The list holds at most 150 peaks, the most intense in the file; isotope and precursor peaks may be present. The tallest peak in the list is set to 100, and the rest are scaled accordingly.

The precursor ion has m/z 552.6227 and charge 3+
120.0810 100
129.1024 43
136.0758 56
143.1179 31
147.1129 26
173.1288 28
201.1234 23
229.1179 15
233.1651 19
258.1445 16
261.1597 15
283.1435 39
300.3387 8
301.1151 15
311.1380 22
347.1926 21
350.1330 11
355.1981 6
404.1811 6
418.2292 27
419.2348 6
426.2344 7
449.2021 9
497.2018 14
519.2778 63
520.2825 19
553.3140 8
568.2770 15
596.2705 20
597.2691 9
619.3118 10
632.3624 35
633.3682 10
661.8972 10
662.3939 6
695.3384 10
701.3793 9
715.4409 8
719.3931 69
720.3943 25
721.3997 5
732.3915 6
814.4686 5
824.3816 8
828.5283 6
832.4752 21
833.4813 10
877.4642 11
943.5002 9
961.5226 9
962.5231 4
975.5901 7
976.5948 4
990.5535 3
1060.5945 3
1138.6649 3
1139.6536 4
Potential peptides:
1) FYEGVVELSLTAAEK, 0.99
Mods: none | Mass error: +0.5 ppm | Explained intensity: 81% | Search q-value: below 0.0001 | Protein match: Nuclear pore complex protein Nup155 (Nup155, Q99P88) | Order not shown by the fragments: F1-Y2, E3-G4, A13-E14
Marked peaks:
120.0810 → imm F
719.3931 → y7
519.2778 → y5
136.0758 → imm Y
129.1024 → y1-18
283.1435 → a2
632.3624 → y6
173.1288 → int LS-28
418.2292 → y4
147.1129 → y1
720.3943 → y7 isotope
201.1234 → int LS
311.1380 → b2
832.4752 → y8
347.1926 → y3
596.2705 → b5
520.2825 → y5 isotope
258.1445 → y2-18
568.2770 → a5
229.1179 → int VE
497.2018 → b4
350.1330 → int YEG
695.3384 → b6
633.3682 → y6 isotope
833.4813 → y8 isotope
961.5226 → y9
701.3793 → y7-18
597.2691 → b5 isotope
449.2021 → int YEGV
943.5002 → y9-18
824.3816 → b7
419.2348 → y4 isotope
814.4686 → y8-18
721.3997 → y7 2nd isotope
962.5231 → y9 isotope
1060.5945 → y10

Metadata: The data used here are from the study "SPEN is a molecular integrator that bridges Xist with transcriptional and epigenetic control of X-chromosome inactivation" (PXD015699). The analysed material came from Mus musculus. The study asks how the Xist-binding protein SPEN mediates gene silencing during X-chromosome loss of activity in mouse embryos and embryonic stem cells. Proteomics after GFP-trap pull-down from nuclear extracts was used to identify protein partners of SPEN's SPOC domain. Conditions of this sample: material: nuclear extract; extract: GFP-trap immunoprecipitate. The digest was prepared with trypsin. MS instrument: Q Exactive HF-X | fragmentation: HCD.